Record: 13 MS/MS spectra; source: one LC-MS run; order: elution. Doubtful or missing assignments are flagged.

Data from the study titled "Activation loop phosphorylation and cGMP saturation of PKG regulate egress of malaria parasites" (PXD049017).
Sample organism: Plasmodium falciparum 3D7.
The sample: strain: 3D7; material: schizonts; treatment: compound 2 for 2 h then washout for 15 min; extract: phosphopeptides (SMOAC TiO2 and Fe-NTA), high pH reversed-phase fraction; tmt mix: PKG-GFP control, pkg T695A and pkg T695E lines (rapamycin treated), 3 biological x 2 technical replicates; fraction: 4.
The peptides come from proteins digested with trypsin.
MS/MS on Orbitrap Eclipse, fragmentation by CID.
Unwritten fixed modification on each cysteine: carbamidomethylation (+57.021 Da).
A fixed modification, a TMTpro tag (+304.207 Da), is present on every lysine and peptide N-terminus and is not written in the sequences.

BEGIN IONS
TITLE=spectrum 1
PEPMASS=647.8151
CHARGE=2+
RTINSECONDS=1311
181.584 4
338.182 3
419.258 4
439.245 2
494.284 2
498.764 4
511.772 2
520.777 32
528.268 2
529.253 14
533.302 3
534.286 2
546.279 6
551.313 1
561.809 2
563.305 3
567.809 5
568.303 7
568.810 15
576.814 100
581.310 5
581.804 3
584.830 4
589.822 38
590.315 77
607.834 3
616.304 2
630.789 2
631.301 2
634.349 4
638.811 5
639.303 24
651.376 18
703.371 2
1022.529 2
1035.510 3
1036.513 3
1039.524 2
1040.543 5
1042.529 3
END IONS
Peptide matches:
1. NNTS(+79.97)RYR (0.90)
Modified residues: phosphorylation on S4; Theoretical neutral mass: 1293.6152 Da; Measured neutral mass: 1293.616 Da
Assigned peaks: 338.182 is y2 +YR | 494.284 is y3 +R | 419.258 is b1 +N | 533.302 is b2 +N | 634.349 is b3 +T | 563.305 is y4-H3PO4 | 703.371 is b4-H3PO4 | 1022.529 is b6-H3PO4 | 511.772 is b6-H3PO4++ | 638.811 is prec-H2O++ | 639.303 is prec-NH3++

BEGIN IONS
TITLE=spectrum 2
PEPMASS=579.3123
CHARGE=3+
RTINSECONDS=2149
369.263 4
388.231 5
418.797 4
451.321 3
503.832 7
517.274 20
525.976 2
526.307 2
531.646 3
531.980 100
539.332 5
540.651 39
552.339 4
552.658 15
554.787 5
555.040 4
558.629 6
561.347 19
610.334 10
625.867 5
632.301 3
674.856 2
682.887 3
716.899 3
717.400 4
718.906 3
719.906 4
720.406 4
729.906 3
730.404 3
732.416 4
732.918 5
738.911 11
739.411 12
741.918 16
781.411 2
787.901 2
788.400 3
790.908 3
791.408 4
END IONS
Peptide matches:
1. KVTS(+79.97)DENVR (0.80)
2. KVT(+79.97)SDENVR (0.15)
The fragments leave the site open.
Measured neutral mass: 1734.915 Da
Assigned peaks under the best match: 388.231 is y3 +NVR | 517.274 is y4 +E | 632.301 is y5 +D | 369.263 is b1++ +K | 418.797 is b2++ +V | 610.334 is b5++ +TS(+79.97)D | 674.856 is b6++ +E | 781.411 is b8++ +NV | 503.832 is b4-H3PO4++ | 561.347 is b5-H3PO4++ | 625.867 is b6-H3PO4++ | 682.887 is b7-H3PO4++ | 732.416 is b8-H3PO4++ | 732.918 is b8-H3PO4++ iso1

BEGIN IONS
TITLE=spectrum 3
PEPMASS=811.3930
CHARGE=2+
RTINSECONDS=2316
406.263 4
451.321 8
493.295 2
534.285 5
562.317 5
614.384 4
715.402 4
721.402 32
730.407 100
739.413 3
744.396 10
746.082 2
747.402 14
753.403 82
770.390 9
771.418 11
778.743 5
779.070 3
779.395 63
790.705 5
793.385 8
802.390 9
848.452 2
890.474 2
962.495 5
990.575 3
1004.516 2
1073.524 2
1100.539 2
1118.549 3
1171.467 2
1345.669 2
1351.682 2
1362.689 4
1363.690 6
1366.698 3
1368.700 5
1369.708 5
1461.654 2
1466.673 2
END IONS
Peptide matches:
1. TSS(+79.97)NSM(+15.99)YK (0.90)
Modified residues: phosphorylation on S3 and oxidation on M6; Theoretical neutral mass: 1620.7716 Da; Measured neutral mass: 1620.771 Da
Assigned peaks: 451.321 is y1 +K | 614.384 is y2 +Y | 848.452 is y4 +SM(+15.99) | 962.495 is y5 +N | 406.263 is b1 +T | 493.295 is b2 +S | 1171.467 is b7 | 744.396 is y3-NH3 | 1118.549 is y7-H3PO4 | 562.317 is b3-H3PO4 | 779.395 is prec-CH4SO++ | 802.390 is prec-H2O++

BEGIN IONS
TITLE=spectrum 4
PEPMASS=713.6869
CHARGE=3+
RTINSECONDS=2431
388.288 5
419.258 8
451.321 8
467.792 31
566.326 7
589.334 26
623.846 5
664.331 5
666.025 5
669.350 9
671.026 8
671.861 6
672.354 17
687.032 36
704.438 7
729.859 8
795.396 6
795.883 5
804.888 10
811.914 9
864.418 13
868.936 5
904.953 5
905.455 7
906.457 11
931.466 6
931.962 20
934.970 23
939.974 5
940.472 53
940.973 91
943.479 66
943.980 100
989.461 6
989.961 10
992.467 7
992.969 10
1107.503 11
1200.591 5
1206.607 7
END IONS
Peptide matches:
1. NFDNS(+79.97)NENVNRK (0.99)
Modified residues: phosphorylation on S5; Theoretical neutral mass: 2138.0403 Da; Measured neutral mass: 2138.039 Da
Assigned peaks: 451.321 is y1 +K | 467.792 is y5++ | 589.334 is y7++ +NE | 729.859 is y9++ +NS(+79.97) | 419.258 is b1 +N | 566.326 is b2 +F | 795.396 is b4 +DN | 704.438 is y3-NH3 | 623.846 is y8-H3PO4++ | 811.914 is y11-H3PO4++ | 664.331 is b3-NH3 | 864.418 is b5-H3PO4 | 1107.503 is b7-H3PO4 | 795.883 is b11-H3PO4++

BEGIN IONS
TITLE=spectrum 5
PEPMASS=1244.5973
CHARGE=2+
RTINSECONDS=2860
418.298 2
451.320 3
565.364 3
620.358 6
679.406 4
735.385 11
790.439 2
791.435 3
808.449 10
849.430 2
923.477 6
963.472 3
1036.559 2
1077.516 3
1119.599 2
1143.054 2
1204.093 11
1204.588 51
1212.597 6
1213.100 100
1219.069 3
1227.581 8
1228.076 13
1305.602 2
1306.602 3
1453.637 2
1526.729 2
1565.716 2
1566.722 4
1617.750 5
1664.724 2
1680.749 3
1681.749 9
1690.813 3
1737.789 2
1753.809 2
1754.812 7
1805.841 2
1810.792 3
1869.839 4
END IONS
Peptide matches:
1. LSDDNNNNNM(+15.99)IDENNK (0.99)
Modified residues: oxidation on M10; Theoretical neutral mass: 2487.1793 Da; Measured neutral mass: 2487.180 Da
Assigned peaks: 451.320 is y1 +K | 565.364 is y2 +N | 679.406 is y3 +N | 808.449 is y4 +E | 923.477 is y5 +D | 1036.559 is y6 +I | 1753.809 is y12 | 418.298 is b1 +L | 620.358 is b3 +SD | 735.385 is b4 +D | 849.430 is b5 +N | 963.472 is b6 +N | 1077.516 is b7 +N | 1305.602 is b9 +NN | 1565.716 is b11 +M(+15.99)I | 1680.749 is b12 +D | 790.439 is y4-H2O | 1119.599 is y7-CH4SO | 1212.597 is prec-CH4SO++ | 1306.602 is b9 iso1 | 1566.722 is b11 iso1

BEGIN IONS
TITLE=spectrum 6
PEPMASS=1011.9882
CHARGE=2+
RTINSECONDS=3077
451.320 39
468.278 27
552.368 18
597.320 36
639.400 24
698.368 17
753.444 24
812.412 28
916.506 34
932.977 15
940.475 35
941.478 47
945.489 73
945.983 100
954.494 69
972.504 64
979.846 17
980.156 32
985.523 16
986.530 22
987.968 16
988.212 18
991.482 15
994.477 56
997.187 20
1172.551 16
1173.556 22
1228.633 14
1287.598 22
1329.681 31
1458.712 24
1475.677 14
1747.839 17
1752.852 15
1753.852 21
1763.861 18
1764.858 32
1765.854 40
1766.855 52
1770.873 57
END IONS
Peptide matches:
1. YETNQS(+79.97)YNSTK (0.99)
Modified residues: phosphorylation on S6; Theoretical neutral mass: 2021.9592 Da; Measured neutral mass: 2021.962 Da
Assigned peaks: 451.320 is y1 +K | 552.368 is y2 +T | 639.400 is y3 +S | 753.444 is y4 +N | 916.506 is y5 +Y | 468.278 is b1 +Y | 597.320 is b2 +E | 698.368 is b3 +T | 812.412 is b4 +N | 940.475 is b5 +Q | 985.523 is y6-H3PO4 | 1172.551 is b7-H3PO4 | 1173.556 is b7-H3PO4 iso1

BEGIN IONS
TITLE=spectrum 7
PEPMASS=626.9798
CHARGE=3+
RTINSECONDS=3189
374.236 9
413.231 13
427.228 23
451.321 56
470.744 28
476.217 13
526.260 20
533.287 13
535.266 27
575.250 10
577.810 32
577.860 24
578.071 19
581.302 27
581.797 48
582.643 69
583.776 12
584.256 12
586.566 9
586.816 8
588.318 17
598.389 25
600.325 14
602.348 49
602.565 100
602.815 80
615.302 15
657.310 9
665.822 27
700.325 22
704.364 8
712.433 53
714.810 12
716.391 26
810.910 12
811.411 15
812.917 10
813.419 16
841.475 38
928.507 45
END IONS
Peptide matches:
1. S(+79.97)LDNHSENFK (0.99)
Modified residues: phosphorylation on S1; Theoretical neutral mass: 1877.9170 Da; Measured neutral mass: 1877.918 Da
Assigned peaks: 451.321 is y1 +K | 598.389 is y2 +F | 712.433 is y3 +N | 841.475 is y4 +E | 928.507 is y5 +S | 533.287 is y6++ +H | 704.364 is y9++ +LDN | 700.325 is b3 +S(+79.97)LD | 476.217 is b5++ +NH | 584.256 is b7++ +SE | 714.810 is b9++ +NF | 581.302 is y7-H2O++ | 581.797 is y7-NH3++ | 602.348 is b3-H3PO4 | 716.391 is b4-H3PO4 | 427.228 is b5-H3PO4++ | 470.744 is b6-H3PO4++ | 535.266 is b7-H3PO4++ | 575.250 is b7-H2O++ | 665.822 is b9-H3PO4++

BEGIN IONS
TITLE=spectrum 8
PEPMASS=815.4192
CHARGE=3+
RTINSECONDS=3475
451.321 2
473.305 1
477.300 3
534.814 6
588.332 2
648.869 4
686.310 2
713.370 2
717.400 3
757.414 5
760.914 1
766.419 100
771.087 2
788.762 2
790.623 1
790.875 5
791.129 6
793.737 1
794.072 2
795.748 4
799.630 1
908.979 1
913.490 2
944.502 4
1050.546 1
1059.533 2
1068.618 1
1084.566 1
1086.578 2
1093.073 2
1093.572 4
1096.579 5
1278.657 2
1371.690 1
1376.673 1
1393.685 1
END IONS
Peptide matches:
1. TKDDVEHSINS(+79.97)NQIR (0.90)
Modified residues: phosphorylation on S11; Theoretical neutral mass: 2443.2354 Da; Measured neutral mass: 2443.236 Da
Assigned peaks: 477.300 is b3++ +TKD | 1068.618 is b4 +D | 534.814 is b4++ | 648.869 is b6++ +VE | 717.400 is b7++ +H | 760.914 is b8++ +S | 713.370 is y6-H3PO4 | 913.490 is y8-H3PO4 | 1050.546 is y9-H3PO4 | 1278.657 is y11-H3PO4 | 1393.685 is y12-H3PO4 | 1086.578 is b14-H3PO4++

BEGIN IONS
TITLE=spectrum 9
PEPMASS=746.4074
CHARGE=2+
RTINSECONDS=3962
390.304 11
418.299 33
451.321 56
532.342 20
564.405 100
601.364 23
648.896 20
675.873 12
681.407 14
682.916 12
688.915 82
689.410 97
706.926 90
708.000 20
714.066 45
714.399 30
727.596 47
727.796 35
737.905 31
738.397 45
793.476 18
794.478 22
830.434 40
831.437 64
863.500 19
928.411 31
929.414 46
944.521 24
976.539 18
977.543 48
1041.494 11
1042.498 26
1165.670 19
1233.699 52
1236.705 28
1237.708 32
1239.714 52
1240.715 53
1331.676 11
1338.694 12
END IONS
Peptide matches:
1. LNS(+79.97)NDIK (0.99)
Modified residues: phosphorylation on S3; Theoretical neutral mass: 1490.7991 Da; Measured neutral mass: 1490.800 Da
Assigned peaks: 451.321 is y1 +K | 564.405 is y2 +I | 793.476 is y4 +ND | 418.299 is b1 +L | 532.342 is b2 +N | 928.411 is b5 +S(+79.97)ND | 1041.494 is b6 +I | 976.539 is y6-H3PO4 | 601.364 is b3-H3PO4 | 830.434 is b5-H3PO4 | 390.304 is a1

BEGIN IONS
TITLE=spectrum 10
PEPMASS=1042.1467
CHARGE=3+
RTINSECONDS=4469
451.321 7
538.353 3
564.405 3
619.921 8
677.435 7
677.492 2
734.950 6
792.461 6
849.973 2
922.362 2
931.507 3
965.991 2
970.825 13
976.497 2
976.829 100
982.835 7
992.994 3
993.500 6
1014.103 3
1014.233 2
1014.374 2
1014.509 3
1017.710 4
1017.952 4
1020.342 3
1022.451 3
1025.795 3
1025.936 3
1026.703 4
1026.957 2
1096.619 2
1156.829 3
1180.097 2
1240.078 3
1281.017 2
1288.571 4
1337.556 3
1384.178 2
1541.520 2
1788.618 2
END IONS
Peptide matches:
1. HES(+79.97)S(+79.97)DNEYDDDDKEIIK (0.98)
Modified residues: phosphorylation on S3 and phosphorylation on S4; Theoretical neutral mass: 3123.4144 Da; Measured neutral mass: 3123.418 Da
Assigned peaks: 451.321 is y1 +K | 564.405 is y2 +I | 677.492 is y3 +I | 619.921 is y5++ +KE | 677.435 is y6++ +D | 734.950 is y7++ +D | 792.461 is y8++ +D | 849.973 is y9++ +D | 931.507 is y10++ +Y | 1020.342 is b5 | 1541.520 is b9 | 1281.017 is b15++ | 1337.556 is b16++ +I | 922.362 is b5-H3PO4 | 1788.618 is b12-H3PO4 | 1288.571 is b16-H3PO4++

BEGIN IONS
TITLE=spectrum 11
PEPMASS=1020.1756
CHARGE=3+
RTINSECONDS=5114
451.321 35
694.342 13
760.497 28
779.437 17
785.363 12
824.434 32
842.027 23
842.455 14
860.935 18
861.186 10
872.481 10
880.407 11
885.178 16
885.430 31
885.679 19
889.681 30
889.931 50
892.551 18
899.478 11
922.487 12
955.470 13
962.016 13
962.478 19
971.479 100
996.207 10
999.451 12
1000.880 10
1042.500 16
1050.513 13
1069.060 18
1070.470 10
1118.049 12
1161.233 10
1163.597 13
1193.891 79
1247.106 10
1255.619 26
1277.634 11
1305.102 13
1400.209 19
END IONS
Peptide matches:
1. EMEGEGILNGS(+79.97)SKVDEEDK (0.90)
2. EMEGEGILNGSS(+79.97)KVDEEDK (0.10)
The fragments leave the site open.
Modified residues: phosphorylation on S11; Theoretical neutral mass: 3057.5035 Da; Measured neutral mass: 3057.505 Da
Assigned peaks under the best match: 451.321 is y1 +K | 824.434 is y4 +EED | 779.437 is y8++ | 694.342 is b3 +EME | 880.407 is b5 +GE | 1050.513 is b7 +GI | 1163.597 is b8 +L | 1277.634 is b9 +N | 1118.049 is b15++ | 842.455 is y10-H3PO4++ | 899.478 is y11-H3PO4++ | 962.016 is b13-H3PO4++ | 1069.060 is b15-H3PO4++ | 1255.619 is b18-H3PO4++

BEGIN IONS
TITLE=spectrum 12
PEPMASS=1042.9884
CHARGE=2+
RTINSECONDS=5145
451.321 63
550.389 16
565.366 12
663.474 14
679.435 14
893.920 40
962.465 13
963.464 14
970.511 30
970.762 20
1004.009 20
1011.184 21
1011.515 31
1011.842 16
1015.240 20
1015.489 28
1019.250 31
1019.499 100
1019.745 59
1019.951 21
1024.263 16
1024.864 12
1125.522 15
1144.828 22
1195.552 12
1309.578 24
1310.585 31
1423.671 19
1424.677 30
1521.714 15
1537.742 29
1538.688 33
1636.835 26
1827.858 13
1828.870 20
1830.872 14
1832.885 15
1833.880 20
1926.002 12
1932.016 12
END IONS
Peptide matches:
1. YSENYYS(+79.97)DIDK (0.30)
2. YS(+79.97)ENYYSDIDK (0.15)
3. YSENY(+79.97)YSDIDK (0.10)
The fragments leave the site open.
Measured neutral mass: 2083.962 Da
Assigned peaks under the best match: 451.321 is y1 +K | 679.435 is y3 +ID

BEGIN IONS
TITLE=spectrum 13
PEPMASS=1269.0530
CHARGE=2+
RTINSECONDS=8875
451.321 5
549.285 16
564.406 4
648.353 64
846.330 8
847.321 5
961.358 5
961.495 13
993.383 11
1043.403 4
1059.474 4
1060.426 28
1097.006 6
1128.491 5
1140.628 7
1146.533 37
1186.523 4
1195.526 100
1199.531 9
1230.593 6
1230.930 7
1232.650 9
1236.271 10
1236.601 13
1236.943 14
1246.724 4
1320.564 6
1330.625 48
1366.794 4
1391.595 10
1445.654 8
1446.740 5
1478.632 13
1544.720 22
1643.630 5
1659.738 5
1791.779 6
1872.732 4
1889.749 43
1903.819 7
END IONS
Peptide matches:
1. EDVPS(+79.97)FSAIDVDDECINVE (0.99)
Modified residues: phosphorylation on S5; Theoretical neutral mass: 2536.0889 Da; Measured neutral mass: 2536.091 Da
Assigned peaks: 993.383 is y8 | 1320.564 is y11 +IDV | 1391.595 is y12 +A | 1478.632 is y13 +S | 1889.749 is y16 +PS(+79.97)F | 549.285 is b2 +ED | 648.353 is b3 +V | 1059.474 is b6 +PS(+79.97)F | 1330.625 is b9 +SAI | 1445.654 is b10 +D | 1544.720 is b11 +V | 1659.738 is b12 +D | 1903.819 is b14 +DE | 1791.779 is y16-H3PO4 | 1872.732 is y16-NH3 | 961.495 is b6-H3PO4 | 1128.491 is b7-H2O | 1199.531 is b8-H2O | 1232.650 is b9-H3PO4 | 1446.740 is b11-H3PO4